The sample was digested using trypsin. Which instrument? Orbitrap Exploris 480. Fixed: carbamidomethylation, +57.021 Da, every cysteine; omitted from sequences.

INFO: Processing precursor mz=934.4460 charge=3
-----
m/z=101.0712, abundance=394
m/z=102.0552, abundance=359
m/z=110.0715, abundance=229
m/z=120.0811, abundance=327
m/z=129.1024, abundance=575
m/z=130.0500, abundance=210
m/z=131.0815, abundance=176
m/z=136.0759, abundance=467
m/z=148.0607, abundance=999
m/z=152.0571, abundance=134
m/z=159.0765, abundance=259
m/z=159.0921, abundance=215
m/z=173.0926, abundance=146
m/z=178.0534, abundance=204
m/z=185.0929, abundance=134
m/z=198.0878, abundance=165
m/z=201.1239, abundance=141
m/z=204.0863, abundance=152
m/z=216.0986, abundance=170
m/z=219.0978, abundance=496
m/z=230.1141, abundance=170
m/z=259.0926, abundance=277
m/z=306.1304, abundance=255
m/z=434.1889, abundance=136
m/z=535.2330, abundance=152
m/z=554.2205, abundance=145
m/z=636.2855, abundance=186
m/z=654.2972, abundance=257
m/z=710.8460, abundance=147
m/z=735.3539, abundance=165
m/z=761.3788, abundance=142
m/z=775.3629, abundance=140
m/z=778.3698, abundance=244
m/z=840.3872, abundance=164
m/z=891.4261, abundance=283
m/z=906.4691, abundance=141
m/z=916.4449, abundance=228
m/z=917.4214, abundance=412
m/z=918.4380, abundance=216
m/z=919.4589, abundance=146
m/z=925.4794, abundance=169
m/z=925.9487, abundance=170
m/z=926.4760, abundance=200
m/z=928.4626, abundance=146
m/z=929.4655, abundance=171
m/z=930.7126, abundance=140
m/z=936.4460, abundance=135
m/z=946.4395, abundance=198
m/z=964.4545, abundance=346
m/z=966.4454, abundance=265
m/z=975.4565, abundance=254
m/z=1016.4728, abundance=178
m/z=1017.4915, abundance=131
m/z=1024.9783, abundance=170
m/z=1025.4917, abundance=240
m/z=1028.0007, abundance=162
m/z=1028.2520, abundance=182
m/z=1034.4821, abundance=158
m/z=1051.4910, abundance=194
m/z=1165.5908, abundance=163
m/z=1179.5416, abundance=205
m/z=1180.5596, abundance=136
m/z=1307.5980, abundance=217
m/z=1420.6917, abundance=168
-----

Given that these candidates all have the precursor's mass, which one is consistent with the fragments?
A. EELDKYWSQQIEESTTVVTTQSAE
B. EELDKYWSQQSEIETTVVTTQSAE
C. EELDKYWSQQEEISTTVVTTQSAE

A fits best. Totals of matched b and y ions: 17 for A, 14 for B and 14 for C.

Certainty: 0.99
Identified fragments: {"y1": 148.06, "y2": 219.10, "y3": 306.13, "y4": 434.19, "y5": 535.23, "y6": 636.29, "y7": 735.35, "y23³⁺": 891.43, "b2": 259.09, "b6": 778.37, "b7": 964.45, "b8": 1051.49, "b9": 1179.54, "b10": 1307.60, "b10²⁺": 654.30, "b11": 1420.69, "b11²⁺": 710.85, "b12²⁺": 775.36, "y1-H2O": 130.05, "y9-NH3": 918.44, "b7-H2O": 946.44, "b16-H2O²⁺": 975.46, "b17-H2O²⁺": 1024.98, "a1": 102.06, "a7": 936.45, "int(SA-CO)": 131.08, "int(SA)": 159.08, "int(SQ-H2O)": 198.09, "int(TV)": 201.12, "int(SQ)": 216.10, "int(TQ)": 230.11, "imm. Q": 101.07, "imm. Y": 136.08, "imm. W": 159.09}